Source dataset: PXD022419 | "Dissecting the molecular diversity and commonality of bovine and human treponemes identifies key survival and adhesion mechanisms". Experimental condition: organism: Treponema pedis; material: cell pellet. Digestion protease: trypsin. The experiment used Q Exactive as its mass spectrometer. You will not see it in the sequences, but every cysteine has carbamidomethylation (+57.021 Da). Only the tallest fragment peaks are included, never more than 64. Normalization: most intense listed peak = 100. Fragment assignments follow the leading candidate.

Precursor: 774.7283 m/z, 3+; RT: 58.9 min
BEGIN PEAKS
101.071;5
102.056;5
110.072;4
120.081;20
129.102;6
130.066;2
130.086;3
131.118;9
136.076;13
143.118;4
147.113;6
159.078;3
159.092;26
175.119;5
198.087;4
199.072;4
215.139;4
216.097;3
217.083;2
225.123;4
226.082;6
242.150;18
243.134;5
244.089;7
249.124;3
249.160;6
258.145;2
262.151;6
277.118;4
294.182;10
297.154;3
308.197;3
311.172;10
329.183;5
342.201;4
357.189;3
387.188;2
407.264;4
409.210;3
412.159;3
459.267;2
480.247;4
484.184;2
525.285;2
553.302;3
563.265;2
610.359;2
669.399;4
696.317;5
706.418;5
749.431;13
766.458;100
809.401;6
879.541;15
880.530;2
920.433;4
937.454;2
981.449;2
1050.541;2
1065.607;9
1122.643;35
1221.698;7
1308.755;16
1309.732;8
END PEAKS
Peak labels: 147.113 -> y1; 563.265 -> y5; 920.433 -> y9; 129.102 -> y1-H2O; 130.086 -> y1-NH3; 258.145 -> y2-H2O; 130.066 -> y2-NH3++; 387.188 -> y3-H2O; 101.071 -> imm. Q; 102.056 -> imm. E; 110.072 -> imm. H; 120.081 -> imm. F
ID: IFFAHSILTSGLDASAQSAEEK
Confidence: low
Another precursor seems to contribute: LQSVGWIPPIVQGR [z=2] - 175.119 -> y1; 242.150 -> b2; 329.183 -> b3; 459.267 -> y4; 669.399 -> y6; 766.458 -> y7; 879.541 -> y8; 1122.643 -> y10